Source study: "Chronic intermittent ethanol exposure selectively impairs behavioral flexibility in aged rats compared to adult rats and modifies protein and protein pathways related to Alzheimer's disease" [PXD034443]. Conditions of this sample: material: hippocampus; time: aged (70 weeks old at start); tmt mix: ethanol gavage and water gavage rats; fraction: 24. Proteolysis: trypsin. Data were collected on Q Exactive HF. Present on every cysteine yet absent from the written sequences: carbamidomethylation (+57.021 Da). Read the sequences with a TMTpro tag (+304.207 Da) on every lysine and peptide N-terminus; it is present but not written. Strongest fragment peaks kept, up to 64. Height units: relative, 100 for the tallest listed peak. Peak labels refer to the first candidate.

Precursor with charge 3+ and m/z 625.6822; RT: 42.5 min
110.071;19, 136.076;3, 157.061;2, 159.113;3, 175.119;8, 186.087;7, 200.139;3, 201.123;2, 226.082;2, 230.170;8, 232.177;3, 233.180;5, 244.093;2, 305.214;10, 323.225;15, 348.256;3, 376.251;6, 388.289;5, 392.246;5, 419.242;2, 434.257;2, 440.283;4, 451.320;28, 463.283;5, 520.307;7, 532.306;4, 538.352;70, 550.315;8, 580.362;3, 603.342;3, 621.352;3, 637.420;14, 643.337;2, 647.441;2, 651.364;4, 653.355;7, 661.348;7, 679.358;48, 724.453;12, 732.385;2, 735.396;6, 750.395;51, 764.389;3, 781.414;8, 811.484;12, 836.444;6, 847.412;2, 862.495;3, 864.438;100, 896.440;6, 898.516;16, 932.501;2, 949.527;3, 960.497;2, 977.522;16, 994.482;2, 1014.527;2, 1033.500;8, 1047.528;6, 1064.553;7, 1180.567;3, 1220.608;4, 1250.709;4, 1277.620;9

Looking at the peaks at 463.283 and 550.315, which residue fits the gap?
A difference of 87.032 is observed; it matches serine (S), residue mass 87.032.

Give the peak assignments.
451.320  y1
538.352  y2
637.420  y3
724.453  y4
811.484  y5
898.516  y6
376.251  b1
463.283  b2
550.315  b3
679.358  b4
750.395  b5
864.438  b6
977.522  b7
1064.553  b8
532.306  b3-H2O
661.348  b4-H2O
732.385  b5-H2O
847.412  b6-NH3
960.497  b7-NH3
1047.528  b8-NH3
1220.608  b10-H2O
348.256  a1
651.364  a4
836.444  a6
186.087  int AN
201.123  int IS
305.214  cleaved tag

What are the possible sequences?
ASSEANISSSVSK, probability 0.99
Further peaks fit a co-eluting peptide: SQTNLTNCPFHDQPHLMR (4+, m/z 625.81): y1 175.119, y3 419.242, b2 520.307, b3 621.352, y5 653.355, b4 735.396, y6 781.414, y7 896.440, b6 949.527, y8 1033.500, y9 1180.567, y10 1277.620